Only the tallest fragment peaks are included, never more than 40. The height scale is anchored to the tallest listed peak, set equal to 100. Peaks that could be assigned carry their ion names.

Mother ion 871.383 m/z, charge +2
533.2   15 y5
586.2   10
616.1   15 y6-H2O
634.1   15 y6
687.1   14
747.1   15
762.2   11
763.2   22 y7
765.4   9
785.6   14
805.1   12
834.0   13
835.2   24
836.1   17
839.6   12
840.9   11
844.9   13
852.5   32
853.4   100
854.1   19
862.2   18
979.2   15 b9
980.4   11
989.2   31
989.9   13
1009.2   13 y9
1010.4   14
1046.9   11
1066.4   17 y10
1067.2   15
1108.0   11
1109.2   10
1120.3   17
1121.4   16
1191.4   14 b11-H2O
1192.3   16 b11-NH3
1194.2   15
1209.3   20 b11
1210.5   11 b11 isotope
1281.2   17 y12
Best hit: EAMESQGFVETPSDSK - 99%
PTMs: none; Formula: C72H112N18O30S; Share of listed intensity explained: 27%; Backbone bonds with an ion: 6 of 15; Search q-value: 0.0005; Observed mass: 1740.751 Da; Residues the ladder does not order: E1-E4, S5-Q6, F8-V9, P12-K16

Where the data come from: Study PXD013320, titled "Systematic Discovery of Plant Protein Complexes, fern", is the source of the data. Taxon: Ceratopteris richardii. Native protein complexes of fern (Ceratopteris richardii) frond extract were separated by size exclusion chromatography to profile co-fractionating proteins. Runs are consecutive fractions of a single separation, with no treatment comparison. Sample conditions: run type: fraction series; material: frond extract; extract: native extract, size exclusion chromatography. The protein sample was treated with trypsin for digestion. Measurements were performed with Orbitrap Fusion as the instrument. The fragment scans are low resolution (about ±0.5 m/z).